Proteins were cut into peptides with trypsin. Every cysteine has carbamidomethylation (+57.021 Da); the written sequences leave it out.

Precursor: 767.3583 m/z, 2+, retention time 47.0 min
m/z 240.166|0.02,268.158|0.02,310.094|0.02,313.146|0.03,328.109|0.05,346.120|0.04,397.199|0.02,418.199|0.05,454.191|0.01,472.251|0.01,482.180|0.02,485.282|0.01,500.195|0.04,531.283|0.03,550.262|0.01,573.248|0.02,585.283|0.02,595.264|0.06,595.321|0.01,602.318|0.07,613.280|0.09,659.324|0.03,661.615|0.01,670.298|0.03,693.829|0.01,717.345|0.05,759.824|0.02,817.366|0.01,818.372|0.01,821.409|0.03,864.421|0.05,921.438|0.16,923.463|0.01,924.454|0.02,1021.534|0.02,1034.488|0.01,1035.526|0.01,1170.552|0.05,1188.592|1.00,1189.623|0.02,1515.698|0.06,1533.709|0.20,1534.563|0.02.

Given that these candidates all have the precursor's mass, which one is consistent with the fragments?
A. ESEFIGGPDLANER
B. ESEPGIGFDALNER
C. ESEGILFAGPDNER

Chosen: B (ESEPGIGFDALNER). In terms of matched b and y ions, the counts are 7 for A, 13 for B and 4 for C.

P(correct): 99%
Marked peaks: 328.109 is b3-H2O; 346.120 is b3; 418.199 is y3; 472.251 is internal PGIGF; 482.180 is b5-H2O; 500.195 is b5; 531.283 is y4; 585.283 is a6; 595.264 is b6-H2O; 602.318 is y5; 613.280 is b6; 659.324 is y12²⁺; 670.298 is b7; 693.829 is y13-H2O²⁺; 717.345 is y6; 817.366 is b8; 818.372 is b8 iso1; 864.421 is y7; 921.438 is y8; 1188.592 is y11; 1533.709 is prec